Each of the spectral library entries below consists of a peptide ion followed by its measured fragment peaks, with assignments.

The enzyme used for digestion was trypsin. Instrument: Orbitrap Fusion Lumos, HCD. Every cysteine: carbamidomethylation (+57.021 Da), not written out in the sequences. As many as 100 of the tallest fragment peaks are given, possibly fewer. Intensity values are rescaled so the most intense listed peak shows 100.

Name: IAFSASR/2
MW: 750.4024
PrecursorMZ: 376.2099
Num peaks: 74
110.071 3
112.087 4 imm. R-NH3
115.087 2
120.081 31 imm. F
123.590 2
128.980 1
129.103 9
130.066 30
130.086 3
132.080 7
136.076 36
143.118 3
144.081 2
147.113 10
157.121 3
157.134 41 a2
158.092 6 y1-NH3
159.078 3 int SA
159.092 14
170.061 23
175.120 22 y1
178.229 9
185.129 23 b2
191.118 5
197.129 2
201.123 5
206.627 2
207.112 5 int FS-CO
216.098 4
232.143 4
234.144 8
235.107 2 int FS
245.125 5 y2-NH3
248.160 3
249.161 17
260.199 3
262.150 4 y2
275.097 2
284.146 3 y5 2+
288.136 4
292.129 7
303.145 9
310.413 2
316.162 3 y3-NH3
316.422 4
319.173 13
322.187 3
333.189 10 y3
347.229 7
358.069 5
373.187 3
390.211 5
403.195 3 y4-NH3
405.219 3
416.189 5
420.220 38 y4
421.067 6
447.230 5
457.277 4
458.262 10
475.291 14
489.255 3
491.259 4
521.714 2
532.288 2
549.281 5 y5-H2O
550.267 5 y5-NH3
567.189 3
567.291 100 y5
580.309 4
588.374 5
620.320 5 y6-H2O
637.298 8
638.330 87 y6
Match probability: 0.99

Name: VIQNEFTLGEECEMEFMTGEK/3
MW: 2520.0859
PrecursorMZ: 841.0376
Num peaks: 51
120.080 41 imm. F
120.176 18
128.067 16
129.102 19 y1-H2O
130.087 21 y1-NH3
133.343 20
136.075 48
144.608 17
147.112 36 y1
159.092 45
178.219 49
178.236 39
185.165 24 a2
187.072 32
187.108 23
201.124 33
231.942 26
256.022 22
268.165 27
286.176 41
333.176 61 y3
341.220 26 b3
434.226 37 y4
454.231 28
565.267 39 y5
636.332 32
689.315 72
691.322 32
704.365 37
712.337 73 y6
832.427 73 b7
853.417 49
888.428 28
958.515 31
959.954 30
962.425 40
972.421 100 y8
973.692 26
1022.521 33
1023.517 77
1101.469 88 y9
1102.451 42
1121.488 52
1122.560 49
1123.582 32
1261.484 57 y10
1262.507 41
1294.615 50
1297.637 98
1337.695 37
1390.545 41 y11
Match probability: 0.99

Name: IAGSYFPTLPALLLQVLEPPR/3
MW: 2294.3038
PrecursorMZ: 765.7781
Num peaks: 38
112.831 6
113.670 6
114.634 6
178.223 68
178.242 18
179.915 8
184.074 11
198.087 11
242.150 10 b3
277.487 10
342.262 10
369.226 75 y3
381.205 10
406.292 9
422.213 14
424.311 100
471.249 24
498.272 19 y4
549.134 11
611.351 36 y5
616.842 12
705.701 14
706.046 15
710.425 27 y6
756.889 14
812.427 14
838.479 23 y7
908.457 10
950.493 16 b9
951.546 25 y8
1014.539 33
1101.569 40
1108.533 15
1118.581 16 b11
1202.619 33
1231.665 14 b12
1345.801 15 y12
1423.898 12
Match probability: 0.99

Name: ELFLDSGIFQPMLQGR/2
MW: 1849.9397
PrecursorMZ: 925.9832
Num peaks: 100
115.087 7
120.080 26 imm. F
121.028 7
126.056 32
133.043 6
136.076 14
138.055 23
143.118 7
144.065 25
147.112 7
150.846 5
159.092 14
167.034 11
168.065 12
171.112 15
175.087 20
178.218 24
178.238 26
186.077 35
197.044 13
197.129 8
201.089 6
204.088 65
215.139 18 a2
221.625 8
226.119 15
232.140 17 y2
233.166 8
243.134 25 b2
243.802 8
244.164 13
256.080 8
271.987 6
274.093 91
284.440 6
292.104 31
310.175 7
310.548 7
343.164 8
350.612 7
360.200 12 y3
366.141 15
366.731 10
367.197 28
372.193 10 b3-H2O
373.150 11
390.203 18 b3
451.228 8
466.269 21
503.292 9 b4
549.275 8
558.231 48
600.310 10 b5-H2O
650.400 10
693.310 8
701.379 100 y6
719.369 10
721.301 15
721.429 12
732.456 57
762.375 18 b7
829.437 33 y7
831.531 10
848.420 18
852.443 8 y15-H2O 2+
859.409 8
887.417 10
895.380 10
902.562 20
908.440 11
910.015 8
946.480 8
961.515 11
963.450 10
964.511 9
965.483 9
974.041 9
976.506 85 y8
1001.626 10
1027.500 10
1062.509 9
1071.003 10
1071.534 11
1079.535 14
1089.588 17 y9
1124.538 13
1144.587 10
1145.561 15
1146.605 35 y10
1177.554 10
1233.644 34 y11
1342.810 17
1348.676 49 y12
1388.724 12
1397.653 20
1461.767 17 y13
1462.733 16
1468.681 11
1469.673 12
1738.974 9
Match probability: 0.99